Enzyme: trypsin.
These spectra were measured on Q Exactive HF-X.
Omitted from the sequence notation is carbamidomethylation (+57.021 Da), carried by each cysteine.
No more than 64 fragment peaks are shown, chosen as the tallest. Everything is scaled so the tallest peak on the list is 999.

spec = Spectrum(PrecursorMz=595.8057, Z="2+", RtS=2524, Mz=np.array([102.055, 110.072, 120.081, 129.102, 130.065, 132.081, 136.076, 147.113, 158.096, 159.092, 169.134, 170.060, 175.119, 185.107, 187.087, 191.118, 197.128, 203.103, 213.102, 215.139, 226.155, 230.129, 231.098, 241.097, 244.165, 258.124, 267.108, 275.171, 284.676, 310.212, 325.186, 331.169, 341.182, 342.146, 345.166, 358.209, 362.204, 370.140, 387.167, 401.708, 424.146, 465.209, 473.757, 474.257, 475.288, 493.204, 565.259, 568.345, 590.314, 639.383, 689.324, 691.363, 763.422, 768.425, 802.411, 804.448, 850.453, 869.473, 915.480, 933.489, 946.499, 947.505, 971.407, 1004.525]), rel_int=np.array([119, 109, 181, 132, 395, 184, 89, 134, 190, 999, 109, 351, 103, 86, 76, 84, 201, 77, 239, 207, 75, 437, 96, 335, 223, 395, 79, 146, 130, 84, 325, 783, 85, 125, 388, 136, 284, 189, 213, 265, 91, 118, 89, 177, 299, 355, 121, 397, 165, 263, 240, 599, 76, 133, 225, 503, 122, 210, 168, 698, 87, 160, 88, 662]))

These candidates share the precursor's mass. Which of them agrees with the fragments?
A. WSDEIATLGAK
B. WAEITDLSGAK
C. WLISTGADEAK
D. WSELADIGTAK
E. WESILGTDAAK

B fits best.

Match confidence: almost certain
What each peak is: y1 at 147.11, y3 at 275.17, y4 at 362.20, y5 at 475.29, y6 at 590.31, y7 at 691.36, y8 at 804.45, y9 at 933.49, y10 at 1004.53, b2 at 258.12, b3 at 387.17, y1-18 at 129.10, y9-18 at 915.48, a2 at 230.13, Imm-E at 102.06, Imm-W at 159.09